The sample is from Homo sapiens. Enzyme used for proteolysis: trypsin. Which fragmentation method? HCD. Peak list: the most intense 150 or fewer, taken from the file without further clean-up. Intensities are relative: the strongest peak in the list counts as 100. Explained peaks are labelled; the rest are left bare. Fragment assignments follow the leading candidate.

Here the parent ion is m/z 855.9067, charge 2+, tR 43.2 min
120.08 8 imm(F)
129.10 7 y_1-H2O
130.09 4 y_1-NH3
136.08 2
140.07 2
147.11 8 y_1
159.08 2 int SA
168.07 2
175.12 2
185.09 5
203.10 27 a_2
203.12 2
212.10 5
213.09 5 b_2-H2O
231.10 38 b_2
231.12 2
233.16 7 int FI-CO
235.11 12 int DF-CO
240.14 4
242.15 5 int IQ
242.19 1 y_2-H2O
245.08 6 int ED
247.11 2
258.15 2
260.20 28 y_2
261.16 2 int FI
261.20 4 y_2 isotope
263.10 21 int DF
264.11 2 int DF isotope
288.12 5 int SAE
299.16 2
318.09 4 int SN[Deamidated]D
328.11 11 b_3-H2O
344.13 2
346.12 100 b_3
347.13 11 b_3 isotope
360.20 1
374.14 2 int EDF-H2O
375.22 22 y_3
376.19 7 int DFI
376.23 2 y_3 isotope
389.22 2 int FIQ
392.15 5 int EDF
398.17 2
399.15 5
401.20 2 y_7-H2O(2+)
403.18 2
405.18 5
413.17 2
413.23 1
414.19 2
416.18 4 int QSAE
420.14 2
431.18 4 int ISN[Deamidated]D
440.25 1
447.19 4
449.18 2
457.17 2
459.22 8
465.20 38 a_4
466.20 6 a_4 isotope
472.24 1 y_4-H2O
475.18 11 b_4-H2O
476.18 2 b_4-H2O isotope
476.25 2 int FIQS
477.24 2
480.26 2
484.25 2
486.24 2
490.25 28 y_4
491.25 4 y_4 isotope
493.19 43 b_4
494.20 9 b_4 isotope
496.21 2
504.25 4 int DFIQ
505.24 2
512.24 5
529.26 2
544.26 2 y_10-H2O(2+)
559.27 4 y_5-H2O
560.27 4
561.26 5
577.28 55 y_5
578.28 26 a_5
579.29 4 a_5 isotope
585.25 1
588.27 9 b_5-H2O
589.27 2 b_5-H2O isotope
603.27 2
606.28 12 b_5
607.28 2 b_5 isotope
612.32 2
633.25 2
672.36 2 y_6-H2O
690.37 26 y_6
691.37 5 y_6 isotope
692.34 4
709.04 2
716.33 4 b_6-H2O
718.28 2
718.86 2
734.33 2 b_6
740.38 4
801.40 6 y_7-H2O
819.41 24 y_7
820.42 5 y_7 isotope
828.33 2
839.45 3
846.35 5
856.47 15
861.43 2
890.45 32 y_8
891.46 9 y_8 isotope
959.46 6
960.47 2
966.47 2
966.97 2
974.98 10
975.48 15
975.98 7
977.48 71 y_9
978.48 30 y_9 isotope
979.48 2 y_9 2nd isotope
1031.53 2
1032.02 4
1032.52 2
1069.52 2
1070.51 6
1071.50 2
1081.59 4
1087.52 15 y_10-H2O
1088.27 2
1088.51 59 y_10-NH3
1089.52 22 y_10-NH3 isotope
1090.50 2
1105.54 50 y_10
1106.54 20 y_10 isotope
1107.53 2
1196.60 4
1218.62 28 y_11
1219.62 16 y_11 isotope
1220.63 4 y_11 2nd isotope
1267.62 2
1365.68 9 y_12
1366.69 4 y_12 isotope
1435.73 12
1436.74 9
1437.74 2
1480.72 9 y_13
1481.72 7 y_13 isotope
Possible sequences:
- TEDFIQSAEISN[Deamidated]DLK	0.99
Formula: C73H115N17O30
Precursor mass error: -0.4 ppm
Matched intensity: 82%
Neutral mass: 1709.799 Da
Residues whose order the peaks leave open: T1-E2